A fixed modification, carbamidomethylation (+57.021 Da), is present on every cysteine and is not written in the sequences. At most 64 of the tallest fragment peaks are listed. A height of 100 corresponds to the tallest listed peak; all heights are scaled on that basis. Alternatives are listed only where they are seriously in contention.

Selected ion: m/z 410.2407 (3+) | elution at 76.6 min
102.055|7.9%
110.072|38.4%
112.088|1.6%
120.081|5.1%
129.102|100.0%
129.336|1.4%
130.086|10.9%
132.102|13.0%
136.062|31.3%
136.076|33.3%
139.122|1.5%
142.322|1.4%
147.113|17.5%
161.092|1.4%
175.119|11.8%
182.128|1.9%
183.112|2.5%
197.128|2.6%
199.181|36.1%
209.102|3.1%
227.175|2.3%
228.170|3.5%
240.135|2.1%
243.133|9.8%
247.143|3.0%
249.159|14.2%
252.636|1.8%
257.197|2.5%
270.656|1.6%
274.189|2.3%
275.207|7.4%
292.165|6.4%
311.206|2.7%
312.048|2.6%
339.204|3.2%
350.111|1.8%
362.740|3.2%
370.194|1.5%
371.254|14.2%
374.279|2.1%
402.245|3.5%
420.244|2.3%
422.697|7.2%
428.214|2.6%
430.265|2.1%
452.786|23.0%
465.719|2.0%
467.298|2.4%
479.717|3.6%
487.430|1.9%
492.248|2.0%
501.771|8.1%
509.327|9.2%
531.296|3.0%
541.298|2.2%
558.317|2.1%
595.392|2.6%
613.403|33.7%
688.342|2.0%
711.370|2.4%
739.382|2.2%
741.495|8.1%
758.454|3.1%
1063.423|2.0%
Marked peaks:
147.11	y1
275.21	y2
374.28	y3
711.37	y6
420.24	y7++
501.77	y8++
558.32	y9++
227.18	b2
129.10	y1-H2O
130.09	y1-NH3
257.20	y2-H2O
613.40	y6-H3PO4
741.50	y7-H3PO4
371.25	y7-H3PO4++
452.79	y8-H3PO4++
509.33	y9-H3PO4++
199.18	a2
136.08	immonium Y
Sequence: LLYKAS[+79.9663]VVKK
P(correct): 0.99
Mods: phosphorylation on S6
Chemical formula: C55H98N13O16P
Theoretical neutral mass: 1227.6992 Da
Error: +0.9 ppm
Matched intensity: 58%
Bonds covered: 7 of 9
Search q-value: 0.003
From protein: Sphingomyelin phosphodiesterase 3 (SMPD3, Q9NY59)
Protein positions: 323-332
Protein's organism: Homo sapiens
Neutral mass: 1227.700 Da
Order taken from the database: A5-V7

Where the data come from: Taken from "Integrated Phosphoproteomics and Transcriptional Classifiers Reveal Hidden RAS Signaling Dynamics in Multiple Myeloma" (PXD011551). Material from Homo sapiens was analysed. The sample: health: multiple myeloma; strain: AMO-1; extract: phosphopeptide enrichment (Fe3+-IMAC). The sample was digested using trypsin. MS instrument: Q Exactive Plus | fragmentation: HCD.